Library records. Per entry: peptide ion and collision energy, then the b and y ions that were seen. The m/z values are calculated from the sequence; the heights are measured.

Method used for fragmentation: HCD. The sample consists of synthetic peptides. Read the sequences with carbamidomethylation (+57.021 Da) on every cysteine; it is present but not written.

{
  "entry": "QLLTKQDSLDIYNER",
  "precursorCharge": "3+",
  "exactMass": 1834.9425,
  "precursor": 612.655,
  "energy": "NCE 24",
  "ions": [[175.119,4,"y1"],[242.150,15,"b2"],[291.138,7,"y4^2"],[304.162,3,"y2"],[347.680,11,"y5^2"],[355.234,5,"b3"],[405.193,5,"y6^2"],[418.204,25,"y3"],[457.751,3,"b8^2"],[461.735,4,"y7^2"],[514.293,1,"b9^2"],[571.806,12,"b10^2"],[581.268,100,"y4"],[626.794,1,"y10^2"],[628.348,3,"b11^2"],[690.841,12,"y11^2"],[694.352,40,"y5"],[741.365,23,"y12^2"],[797.907,60,"y13^2"],[809.379,75,"y6"],[854.449,10,"y14^2"],[914.494,4,"b8"],[922.463,10,"y7"],[1009.495,5,"y8"],[1027.578,1,"b9"],[1124.522,3,"y9"],[1142.605,4,"b10"],[1252.580,1,"y10"]]
}

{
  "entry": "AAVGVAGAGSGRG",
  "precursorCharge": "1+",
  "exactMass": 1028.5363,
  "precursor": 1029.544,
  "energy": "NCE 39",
  "ions": [[143.081,12,"b2"],[232.140,7,"y2"],[242.150,15,"b3"],[289.162,13,"y3"],[299.171,100,"b4"],[376.194,8,"y4"],[398.240,23,"b5"],[433.215,11,"y5"],[469.277,6,"b6"],[504.252,11,"y6"],[561.274,12,"y7"],[632.311,10,"y8"],[654.357,3,"b9"],[731.379,5,"y9"],[788.401,9,"y10"],[887.469,3,"y11"],[954.512,7,"b12"]]
}

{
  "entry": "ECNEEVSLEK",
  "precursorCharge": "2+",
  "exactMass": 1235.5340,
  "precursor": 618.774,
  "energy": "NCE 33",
  "ions": [[147.113,31,"y1"],[276.155,43,"y2"],[290.081,19,"b2"],[389.239,28,"y3"],[404.123,2,"b3"],[476.271,100,"y4"],[533.166,4,"b4"],[554.253,2,"y9^2"],[575.340,47,"y5"],[662.209,5,"b5"],[704.383,39,"y6"],[833.425,20,"y7"],[947.468,42,"y8"]]
}

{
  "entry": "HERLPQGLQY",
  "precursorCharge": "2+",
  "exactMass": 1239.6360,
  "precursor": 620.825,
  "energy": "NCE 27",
  "ions": [[182.081,10,"y1"],[267.109,11,"b2"],[310.140,15,"y2"],[381.206,8,"b6^2"],[409.717,26,"b7^2"],[423.210,10,"b3"],[466.259,43,"b8^2"],[530.288,100,"b9^2"],[536.294,17,"b4"],[633.347,2,"b5"],[705.357,11,"y6"],[761.405,16,"b6"],[818.441,20,"y7"],[931.511,49,"b8"],[974.542,13,"y8"],[1059.569,7,"b9"],[1103.584,14,"y9"]]
}

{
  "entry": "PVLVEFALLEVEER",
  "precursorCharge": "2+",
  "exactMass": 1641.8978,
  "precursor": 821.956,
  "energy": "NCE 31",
  "ions": [[175.119,10,"y1"],[197.128,98,"b2"],[304.162,15,"y2"],[310.213,95,"b3"],[409.281,25,"b4"],[433.204,6,"y3"],[532.273,15,"y4"],[538.324,19,"b5"],[661.315,23,"y5"],[685.392,7,"b6"],[756.429,9,"b7"],[774.399,31,"y6"],[869.513,6,"b8"],[887.483,41,"y7"],[958.520,57,"y8"],[1105.589,77,"y9"],[1234.631,100,"y10"],[1333.700,57,"y11"],[1446.784,45,"y12"],[1545.852,5,"y13"]]
}

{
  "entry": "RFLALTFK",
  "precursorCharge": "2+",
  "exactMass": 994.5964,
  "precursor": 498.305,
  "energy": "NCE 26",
  "ions": [[147.113,77,"y1"],[294.181,64,"y2"],[351.719,10,"b6^2"],[395.229,23,"y3"],[417.261,4,"b3"],[425.253,1,"b7^2"],[488.298,19,"b4"],[508.313,5,"y4"],[579.350,5,"y5"],[601.382,53,"b5"],[692.434,3,"y6"],[702.430,100,"b6"],[839.503,7,"y7"],[849.498,77,"b7"]]
}

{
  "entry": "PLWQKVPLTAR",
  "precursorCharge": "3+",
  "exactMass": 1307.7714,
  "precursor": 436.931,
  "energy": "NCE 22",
  "ions": [[211.144,15,"b2"],[279.174,61,"y5^2"],[327.192,7,"b5^2"],[328.708,7,"y6^2"],[347.204,9,"y3"],[376.726,51,"b6^2"],[392.756,1,"y7^2"],[397.223,3,"b3"],[425.253,3,"b7^2"],[456.785,3,"y8^2"],[460.288,7,"y4"],[481.795,2,"b8^2"],[525.282,9,"b4"],[549.825,38,"y9^2"],[557.341,100,"y5"],[606.367,12,"y10^2"],[653.377,16,"b5"],[656.409,5,"y6"],[752.445,10,"b6"],[784.504,3,"y7"]]
}

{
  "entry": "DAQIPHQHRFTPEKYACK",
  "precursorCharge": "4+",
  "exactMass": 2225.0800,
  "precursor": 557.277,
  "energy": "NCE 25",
  "ions": [[187.071,9,"b2"],[315.130,20,"b3"],[428.214,6,"b4"],[476.909,3,"b12^3"],[541.244,6,"y4"],[567.947,9,"y13^3"],[600.298,100,"y14^3"],[637.993,23,"y15^3"],[680.679,17,"y16^3"],[714.860,9,"b12^2"],[899.944,3,"y14^2"]]
}

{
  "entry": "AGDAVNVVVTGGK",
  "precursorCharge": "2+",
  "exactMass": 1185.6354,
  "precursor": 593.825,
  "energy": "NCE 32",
  "ions": [[129.066,13,"b2"],[147.113,2,"y1"],[204.134,5,"y2"],[244.093,82,"b3"],[261.156,19,"y3"],[315.130,61,"b4"],[362.203,52,"y4"],[414.198,12,"b5"],[436.764,1,"y9^2"],[461.272,35,"y5"],[528.241,4,"b6"],[560.340,56,"y6"],[627.310,7,"b7"],[659.409,26,"y7"],[726.378,2,"b8"],[773.452,100,"y8"],[872.520,35,"y9"],[943.557,10,"y10"],[1058.584,4,"y11"],[1115.605,2,"y12"]]
}

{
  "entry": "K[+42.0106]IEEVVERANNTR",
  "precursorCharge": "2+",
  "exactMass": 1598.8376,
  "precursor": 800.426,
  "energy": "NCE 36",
  "ions": [[175.119,77,"y1"],[284.197,93,"b2"],[366.199,32,"y6^2"],[413.239,50,"b3"],[529.789,99,"y9^2"],[542.282,51,"b4"],[575.290,61,"y5"],[594.310,100,"y10^2"],[641.350,14,"b5"],[658.831,15,"y11^2"],[715.373,33,"y12^2"],[731.391,17,"y6"],[1025.563,15,"b8"],[1324.686,13,"b11"]]
}

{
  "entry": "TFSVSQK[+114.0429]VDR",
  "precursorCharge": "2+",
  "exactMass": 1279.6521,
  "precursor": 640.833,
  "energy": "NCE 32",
  "ions": [[175.119,14,"y1"],[249.123,30,"b2"],[290.146,7,"y2"],[336.155,15,"b3"],[380.209,1,"y5^2"],[389.214,11,"y3"],[423.725,9,"y6^2"],[473.259,3,"y7^2"],[516.775,4,"y8^2"],[590.309,3,"y9^2"],[631.352,16,"y4"],[759.411,16,"y5"],[846.443,93,"y6"],[945.511,28,"y7"],[1032.543,100,"y8"],[1179.612,2,"y9"]]
}